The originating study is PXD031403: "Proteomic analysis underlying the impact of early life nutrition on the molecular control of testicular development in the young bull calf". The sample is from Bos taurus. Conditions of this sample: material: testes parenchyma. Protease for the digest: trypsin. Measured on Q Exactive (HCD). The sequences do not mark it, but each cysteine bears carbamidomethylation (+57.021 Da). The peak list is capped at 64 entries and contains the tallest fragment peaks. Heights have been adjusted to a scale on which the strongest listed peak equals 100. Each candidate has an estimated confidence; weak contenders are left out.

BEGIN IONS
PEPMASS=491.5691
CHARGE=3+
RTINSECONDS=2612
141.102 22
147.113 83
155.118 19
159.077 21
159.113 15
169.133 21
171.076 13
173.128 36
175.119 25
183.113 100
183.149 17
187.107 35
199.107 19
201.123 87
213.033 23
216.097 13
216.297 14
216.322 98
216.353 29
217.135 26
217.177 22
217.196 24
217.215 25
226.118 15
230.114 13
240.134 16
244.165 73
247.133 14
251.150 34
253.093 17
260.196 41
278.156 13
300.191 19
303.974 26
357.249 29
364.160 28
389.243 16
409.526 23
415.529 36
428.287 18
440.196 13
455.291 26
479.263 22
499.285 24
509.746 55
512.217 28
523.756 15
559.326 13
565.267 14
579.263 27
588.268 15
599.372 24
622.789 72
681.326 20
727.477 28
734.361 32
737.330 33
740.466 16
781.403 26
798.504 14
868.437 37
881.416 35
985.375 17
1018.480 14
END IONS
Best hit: EVPEHFSEEELK
Reliability: very high, 99%
Mods: none
Precursor mass error: +1.6 ppm
Backbone bonds with an ion: 7 of 11
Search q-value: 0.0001
Organism: Bos taurus
Neutral mass: 1471.685 Da
Order taken from the database: E1-V2, P3-E4, S7-E9
What each peak is: a2 at 201.123, y1 at 147.113, y10(2+) at 622.789, y8(2+) at 509.746, y2 at 260.196, y10(3+) at 415.529, y7 at 881.416, y6 at 734.361, internal PEH at 364.160, y3 at 389.243, y9-18(2+) at 565.267, y8 at 1018.480
Probable second peptide in the scan: HLVESTNEMAPLK (3+, m/z 490.25): b2 at 251.150, y3 at 357.249, y4 at 428.287, b4 at 479.263, y5 at 559.326